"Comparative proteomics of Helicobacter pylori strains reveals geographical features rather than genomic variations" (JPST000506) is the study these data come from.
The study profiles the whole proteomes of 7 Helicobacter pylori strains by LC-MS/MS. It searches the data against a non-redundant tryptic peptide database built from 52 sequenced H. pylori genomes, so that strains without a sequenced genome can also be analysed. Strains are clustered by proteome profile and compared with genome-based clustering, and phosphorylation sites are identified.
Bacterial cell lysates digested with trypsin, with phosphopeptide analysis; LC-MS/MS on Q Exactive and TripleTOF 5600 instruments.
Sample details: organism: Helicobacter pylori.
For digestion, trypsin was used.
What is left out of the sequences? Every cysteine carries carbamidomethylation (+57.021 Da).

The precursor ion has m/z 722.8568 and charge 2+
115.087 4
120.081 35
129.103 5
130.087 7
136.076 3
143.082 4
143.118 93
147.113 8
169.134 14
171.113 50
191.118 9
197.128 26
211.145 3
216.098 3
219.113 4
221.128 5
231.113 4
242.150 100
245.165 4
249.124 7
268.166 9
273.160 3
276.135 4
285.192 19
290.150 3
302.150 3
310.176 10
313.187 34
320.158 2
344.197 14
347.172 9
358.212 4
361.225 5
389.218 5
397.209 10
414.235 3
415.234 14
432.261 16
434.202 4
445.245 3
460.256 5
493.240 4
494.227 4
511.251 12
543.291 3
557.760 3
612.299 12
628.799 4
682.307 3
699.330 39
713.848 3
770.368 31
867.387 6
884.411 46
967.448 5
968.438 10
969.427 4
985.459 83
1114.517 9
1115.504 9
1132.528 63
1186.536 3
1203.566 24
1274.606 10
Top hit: GLAAFTNASTNSYK
Conf.: secure, 99%
Formula: C63H97N17O22; Calculated monoisotopic mass: 1443.6994 Da; Error: -0.2 ppm; Intensity explained: 87%; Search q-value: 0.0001; Source protein: Glutamine synthetase (glnA, P94845); Residues: 317-330; Organism: Helicobacter pylori; Measured neutral mass: 1443.699 Da; Order taken from the database: G1-L2
Matched peaks:
115.087 4 int AA-CO
120.081 35 immonium F
129.103 5 y_1-H2O+
130.087 7 y_1-NH3+
136.076 3 immonium Y
143.082 4 int AA
143.118 93 a_2+
147.113 8 y_1+
169.134 14 ?
171.113 50 b_2+
191.118 9 int AF-CO
197.128 26 ?
211.145 3 ?
216.098 3 int TN
219.113 4 int AF
221.128 5 int FT-CO
231.113 4 int FT-H2O
242.150 100 b_3+
245.165 4 ?
249.124 7 int FT
268.166 9 ?
273.160 3 ?
276.135 4 ?
285.192 19 a_4+
290.150 3 int AAF
302.150 3 int AFT-H2O
310.176 10 y_2+
313.187 34 b_4+
320.158 2 int AFT
344.197 14 ?
347.172 9 ?
358.212 4 ?
361.225 5 ?
389.218 5 ?
397.209 10 y_3+
414.235 3 ?
415.234 14 ?
432.261 16 a_5+
434.202 4 int AFTN
445.245 3 ?
460.256 5 b_5+
493.240 4 y_4-H2O+
494.227 4 y_4-NH3+
511.251 12 y_4+
543.291 3 b_6-H2O+
557.760 3 y_10-H2O++
612.299 12 y_5+
628.799 4 y_12-H2O++
682.307 3 y_6-NH3+
699.330 39 y_6+
713.848 3 prec-H2O++
770.368 31 y_7+
867.387 6 y_8-NH3+
884.411 46 y_8+
967.448 5 y_9-H2O+
968.438 10 y_9-NH3+
969.427 4 ?
985.459 83 y_9+
1114.517 9 y_10-H2O+
1115.504 9 y_10-NH3+
1132.528 63 y_10+
1186.536 3 y_11-NH3+
1203.566 24 y_11+
1274.606 10 y_12+